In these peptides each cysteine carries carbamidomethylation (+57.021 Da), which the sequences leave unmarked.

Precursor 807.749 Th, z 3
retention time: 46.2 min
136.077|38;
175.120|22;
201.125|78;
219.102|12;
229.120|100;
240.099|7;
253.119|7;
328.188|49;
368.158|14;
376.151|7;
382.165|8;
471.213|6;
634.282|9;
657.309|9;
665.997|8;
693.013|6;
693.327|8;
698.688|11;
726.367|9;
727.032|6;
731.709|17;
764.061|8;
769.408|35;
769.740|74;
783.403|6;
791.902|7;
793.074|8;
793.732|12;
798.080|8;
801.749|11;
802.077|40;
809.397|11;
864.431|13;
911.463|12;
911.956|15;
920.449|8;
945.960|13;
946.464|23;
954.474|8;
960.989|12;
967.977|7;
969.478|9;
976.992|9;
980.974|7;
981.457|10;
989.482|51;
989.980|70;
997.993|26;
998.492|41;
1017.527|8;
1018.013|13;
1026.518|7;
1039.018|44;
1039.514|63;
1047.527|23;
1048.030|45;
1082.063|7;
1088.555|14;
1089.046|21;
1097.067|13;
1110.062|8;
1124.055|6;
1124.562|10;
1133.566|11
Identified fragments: 136.077 is immonium Y | 175.120 is y1 | 201.125 is a2 | 229.120 is b2 | 328.188 is b3 | 657.309 is y5 | 698.688 is y16(3+) | 731.709 is y17(3+) | 769.408 is y18(3+) | 769.740 is y18(3+) iso1 | 801.749 is precursor-18(3+) | 802.077 is precursor-17(3+) | 864.431 is y13-17(2+) | 945.960 is y14-17(2+) | 946.464 is y14-17(2+) iso1 | 954.474 is y14(2+) | 989.482 is y15-17(2+) | 989.980 is y15-17(2+) iso1 | 997.993 is y15(2+) | 998.492 is y15(2+) iso1 | 1039.018 is y16-17(2+) | 1039.514 is y16-17(2+) iso1 | 1047.527 is y16(2+) | 1048.030 is y16(2+) iso1 | 1088.555 is y17-17(2+) | 1097.067 is y17(2+) | 1124.055 is b18(2+) | 1124.562 is b18(2+) iso1
Potential peptides:
#1 DLVVSYYQFHRSLRTMSYR	highly likely, 90%
PTMs: none; Share of listed intensity explained: 74%; Bond coverage: 7 of 18; Organism: Homo sapiens; Precursor neutral mass: 2420.225 Da; Order not shown by the fragments: Y6-R14, T15-Y18

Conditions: Sample origin: Homo sapiens. The proteins underwent trypsin digestion. Acquired with HCD fragmentation.